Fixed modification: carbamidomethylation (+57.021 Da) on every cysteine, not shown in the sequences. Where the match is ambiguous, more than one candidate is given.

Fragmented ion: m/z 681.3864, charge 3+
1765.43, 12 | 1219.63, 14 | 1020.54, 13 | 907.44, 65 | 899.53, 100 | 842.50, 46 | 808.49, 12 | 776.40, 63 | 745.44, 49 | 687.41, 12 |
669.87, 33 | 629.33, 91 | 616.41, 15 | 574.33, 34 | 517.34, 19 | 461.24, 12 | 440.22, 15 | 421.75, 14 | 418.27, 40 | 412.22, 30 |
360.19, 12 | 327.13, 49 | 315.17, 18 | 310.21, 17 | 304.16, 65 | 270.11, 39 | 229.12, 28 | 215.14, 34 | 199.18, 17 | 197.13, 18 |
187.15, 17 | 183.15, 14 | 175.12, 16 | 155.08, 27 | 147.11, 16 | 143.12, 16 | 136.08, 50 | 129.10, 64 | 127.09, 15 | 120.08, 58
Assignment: LLKPGGELITLMFPIDER [90%]
Elemental formula: C94H156N22O26S
Monoisotopic mass: 2041.1282 Da
Explained intensity: 32%
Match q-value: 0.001
Neutral mass: 2041.137 Da
Order not shown by the fragments: L1-L8, I9-L11, P14-D16
Ion assignments: 120.08 is F immonium | 175.12 is y1 | 199.18 is a2 | 304.16 is y2 | 315.17 is y5^2 | 629.33 is y5 | 776.40 is y6 | 808.49 is b8 | 907.44 is y7

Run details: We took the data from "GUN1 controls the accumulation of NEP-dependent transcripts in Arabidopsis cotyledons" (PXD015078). The sample originates from Arabidopsis thaliana. Experimental condition: strain: Col-0; genotype: wild type; material: seedlings (cotyledons); treatment: lincomycin; time: 6 days after sowing; extract: soluble protein fraction. The digest was prepared with trypsin. Spectra from Q Exactive.